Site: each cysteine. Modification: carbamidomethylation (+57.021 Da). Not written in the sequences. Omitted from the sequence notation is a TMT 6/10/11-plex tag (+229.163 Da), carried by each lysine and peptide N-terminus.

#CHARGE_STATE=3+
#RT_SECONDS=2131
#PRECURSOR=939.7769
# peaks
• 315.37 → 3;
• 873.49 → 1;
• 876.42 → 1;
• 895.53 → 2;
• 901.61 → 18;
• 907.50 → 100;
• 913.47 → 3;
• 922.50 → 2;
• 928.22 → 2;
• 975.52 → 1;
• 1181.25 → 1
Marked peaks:
ion	m/z
y3²⁺ +PRK	315.37
b6	876.42
b7 +V	975.52
prec-H3PO4³⁺	907.50
Best candidate: EVMESAVGNSSGSGQNEES[Phospho]PRK - 0.40; else EVMESAVGNS[Phospho]SGSGQNEESPRK - 0.05; else EVMESAVGNSSGS[Phospho]GQNEESPRK - 0.05; else EVMESAVGNSS[Phospho]GSGQNEESPRK - 0.05; else anything else - 0.45

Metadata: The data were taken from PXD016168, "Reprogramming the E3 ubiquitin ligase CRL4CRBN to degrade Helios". The analysed material came from Homo sapiens. The sample: run type: fraction series; strain: Jurkat; material: cells; health: T-cell acute lymphoblastic leukemia cell line; time: 4 hours; tmt channels: vehicle (DMSO) x3, ALV1 1 µM, ALV2 1 µM; fraction: 4. Protease: trypsin. Peptides were fragmented with CID and the spectra were recorded on Orbitrap Fusion Lumos. MS2 resolution: low (0.5 m/z tolerance).